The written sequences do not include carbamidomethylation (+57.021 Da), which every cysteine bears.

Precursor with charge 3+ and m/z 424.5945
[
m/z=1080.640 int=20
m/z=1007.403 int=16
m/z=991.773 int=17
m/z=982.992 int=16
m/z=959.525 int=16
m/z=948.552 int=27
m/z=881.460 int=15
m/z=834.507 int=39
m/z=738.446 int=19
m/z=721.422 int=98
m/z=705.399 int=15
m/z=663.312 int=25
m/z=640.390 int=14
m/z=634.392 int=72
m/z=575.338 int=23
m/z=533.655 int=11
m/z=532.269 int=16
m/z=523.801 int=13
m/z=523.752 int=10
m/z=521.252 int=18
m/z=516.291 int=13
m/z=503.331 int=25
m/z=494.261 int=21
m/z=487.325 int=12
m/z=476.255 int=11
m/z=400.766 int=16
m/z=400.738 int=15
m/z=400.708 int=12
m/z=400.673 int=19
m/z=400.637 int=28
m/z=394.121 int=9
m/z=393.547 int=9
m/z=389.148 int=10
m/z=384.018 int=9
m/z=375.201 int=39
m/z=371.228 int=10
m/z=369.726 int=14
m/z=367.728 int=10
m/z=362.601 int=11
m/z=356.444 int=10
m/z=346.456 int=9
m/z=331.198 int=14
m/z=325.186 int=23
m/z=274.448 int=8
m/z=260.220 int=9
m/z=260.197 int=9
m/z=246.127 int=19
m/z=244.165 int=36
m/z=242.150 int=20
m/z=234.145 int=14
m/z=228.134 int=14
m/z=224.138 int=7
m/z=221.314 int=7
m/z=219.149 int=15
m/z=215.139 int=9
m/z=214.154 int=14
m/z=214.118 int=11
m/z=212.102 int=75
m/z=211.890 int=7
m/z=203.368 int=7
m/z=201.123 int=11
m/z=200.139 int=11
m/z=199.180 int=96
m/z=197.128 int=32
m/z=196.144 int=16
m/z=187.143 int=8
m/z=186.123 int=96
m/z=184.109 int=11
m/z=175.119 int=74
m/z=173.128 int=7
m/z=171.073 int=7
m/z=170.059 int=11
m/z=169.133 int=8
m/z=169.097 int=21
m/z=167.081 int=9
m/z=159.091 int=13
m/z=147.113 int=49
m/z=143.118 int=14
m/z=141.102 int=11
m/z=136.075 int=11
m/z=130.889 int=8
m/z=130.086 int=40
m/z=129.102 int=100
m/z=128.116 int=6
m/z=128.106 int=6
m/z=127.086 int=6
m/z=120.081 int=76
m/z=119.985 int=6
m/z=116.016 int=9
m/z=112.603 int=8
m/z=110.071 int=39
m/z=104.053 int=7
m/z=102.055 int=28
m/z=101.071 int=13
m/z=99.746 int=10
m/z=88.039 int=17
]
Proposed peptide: IIPNIVKYSPK (confident)
Modifications: none; Calculated mass: 1270.7649 Da; Intensity explained: 27%; Cleavages seen: 7 of 10; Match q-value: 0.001; Precursor neutral mass: 1270.762 Da; Order not fixed by the main ion series: I1-P3, V6-K7
Assignments: 147.113 = y1 | 244.165 = y2 | 331.198 = y3 | 494.261 = y4 | 721.422 = y6 | 834.507 = y7 | 948.552 = y8 | 129.102 = y1-H2O | 130.086 = y1-NH3 | 199.180 = a2 | 325.186 = internal-IPN | 136.075 = Imm-Y

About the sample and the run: The material is from Schistosoma mansoni. Recorded for this sample: material: esophageal fragment of adult worm; time: adult, 45 days after mouse infection. The protease here was trypsin. These spectra were measured on Q Exactive HF.